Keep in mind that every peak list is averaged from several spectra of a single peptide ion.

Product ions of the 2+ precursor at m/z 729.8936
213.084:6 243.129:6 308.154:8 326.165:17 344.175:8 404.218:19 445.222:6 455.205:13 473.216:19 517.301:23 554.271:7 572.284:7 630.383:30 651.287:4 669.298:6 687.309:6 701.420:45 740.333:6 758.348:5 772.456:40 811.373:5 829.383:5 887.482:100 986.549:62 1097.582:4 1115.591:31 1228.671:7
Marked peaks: 404.218 y(4), 517.301 y(5), 630.383 y(6), 701.420 y(7), 772.456 y(8), 887.482 y(9), 986.549 y(10), 1115.591 y(11), 1228.671 y(12), 344.175 b(3), 473.216 b(4), 572.284 b(5), 687.309 b(6), 758.348 b(7), 829.383 b(8), 1097.582 y(11)-H2O, 213.084 b(2)-H2O, 326.165 b(3)-H2O, 455.205 b(4)-H2O, 554.271 b(5)-H2O, 669.298 b(6)-H2O, 740.333 b(7)-H2O, 811.373 b(8)-H2O, 445.222 a(4), 243.129 int. LE
Interpretation: ETLEVDAALIATGR, probability 99%
Elemental formula: C62H107N17O23; Calculated monoisotopic mass: 1457.7726 Da; Order not fixed by the main ion series: E1-T2, A11-R14

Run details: The biological source of the sample is Zea mays. Fragmentation technique: CID.